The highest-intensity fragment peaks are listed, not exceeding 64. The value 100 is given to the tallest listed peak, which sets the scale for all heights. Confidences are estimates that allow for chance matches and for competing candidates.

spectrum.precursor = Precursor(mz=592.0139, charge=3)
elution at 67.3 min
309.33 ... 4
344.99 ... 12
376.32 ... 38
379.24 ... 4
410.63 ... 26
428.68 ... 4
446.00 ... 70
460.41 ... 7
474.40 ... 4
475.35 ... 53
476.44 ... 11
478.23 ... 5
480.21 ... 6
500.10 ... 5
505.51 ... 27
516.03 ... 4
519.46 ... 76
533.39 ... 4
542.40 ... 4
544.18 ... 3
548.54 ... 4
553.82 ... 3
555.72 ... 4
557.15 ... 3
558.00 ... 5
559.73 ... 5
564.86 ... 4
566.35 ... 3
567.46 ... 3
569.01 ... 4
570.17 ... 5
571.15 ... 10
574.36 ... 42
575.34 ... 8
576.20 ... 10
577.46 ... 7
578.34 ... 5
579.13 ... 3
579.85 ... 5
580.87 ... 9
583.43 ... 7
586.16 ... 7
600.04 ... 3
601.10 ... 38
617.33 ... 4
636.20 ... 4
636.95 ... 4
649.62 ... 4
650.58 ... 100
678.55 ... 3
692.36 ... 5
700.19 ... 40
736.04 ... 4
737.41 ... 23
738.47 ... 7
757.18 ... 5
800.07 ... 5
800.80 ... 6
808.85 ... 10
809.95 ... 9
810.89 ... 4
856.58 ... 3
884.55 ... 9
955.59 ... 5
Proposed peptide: [+229.1629]-HLHAMAFYVVK[+229.1629]
Confidence in the match: near certain
Formula: C79[13C]8H134N18[15N]2O17S | Theoretical neutral mass: 1773.0166 Da | Error: +1.9 ppm | Backbone bonds with an ion: 8 of 10 | Source protein: Mitochondrial assembly of ribosomal large subunit protein 1 (MALSU1, Q96EH3) | Taxon: Homo sapiens | Residues whose order the peaks leave open: H1-H3
Annotation: b4++ = 344.99 | y1 = 376.32 | b5++ = 410.63 | b6++ = 446.00 | y2 = 475.35 | y2 13C = 476.44 | b7++ = 519.46 | y3 = 574.36 | y3 13C = 575.34 | b8++ = 601.10 | b3 = 617.33 | b9++ = 650.58 | b10++ = 700.19 | y4 = 737.41 | y4 13C = 738.47 | y5 = 884.55 | y6 = 955.59

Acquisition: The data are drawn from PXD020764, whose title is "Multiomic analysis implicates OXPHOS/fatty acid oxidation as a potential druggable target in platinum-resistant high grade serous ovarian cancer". Organism of origin: Homo sapiens. Cell lysates digested, acetyl-lysine peptides enriched with an antibody, TMT-10plex labelled with a pooled bridge channel, analysed by LC-MS/MS on an Orbitrap Fusion. Conditions of this sample: material: cells; health: high grade serous ovarian cancer; extract: acetyl-lysine peptide enrichment (acetylome); multiplexed conditions: cell line pairs (platinum-sensitive and resistant), carboplatin 8 h, 24 h or vehicle, plus bridge channel. Digest: trypsin. Instrument and fragmentation method: Orbitrap Fusion, CID. Low-resolution MS/MS; allow 0.5 m/z on fragment masses.